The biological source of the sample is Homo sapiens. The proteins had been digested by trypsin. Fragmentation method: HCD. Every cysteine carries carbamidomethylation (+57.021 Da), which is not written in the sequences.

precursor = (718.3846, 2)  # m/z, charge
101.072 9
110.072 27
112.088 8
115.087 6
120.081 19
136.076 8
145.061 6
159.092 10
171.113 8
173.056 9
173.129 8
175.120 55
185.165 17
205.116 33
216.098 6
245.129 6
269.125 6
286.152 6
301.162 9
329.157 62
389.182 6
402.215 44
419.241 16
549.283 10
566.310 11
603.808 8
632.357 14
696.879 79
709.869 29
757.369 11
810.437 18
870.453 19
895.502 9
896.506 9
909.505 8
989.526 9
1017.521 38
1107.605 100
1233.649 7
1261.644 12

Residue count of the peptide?
The peptide is 11 residues long.

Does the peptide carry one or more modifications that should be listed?
Yes, the peptide carries carbamylation on the N-terminus.

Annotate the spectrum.
mz,ion
175.120,y1 +R
419.241,y3 +PF
566.310,y4 +F
810.437,y6 +ML
909.505,y7 +V
1107.605,y9 +PT
632.357,y10^2 +R
173.056,b1 +(+43.01)-E
329.157,b2 +R
757.369,b6
870.453,b7 +L
1017.521,b8 +F
1261.644,b10 +PF
402.215,y3-NH3
549.283,y4-NH3
145.061,a1
301.162,a2
989.526,a8
1233.649,a10
709.869,precursor-NH3^2
245.129,internal-FP
112.088,imm R-NH3
120.081,imm F

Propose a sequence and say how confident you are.
(+43.01)-ERPTVMLFPFR (prob. 99%)

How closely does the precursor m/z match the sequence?
m/z (calc) = 718.3794; error = +7.3 ppm.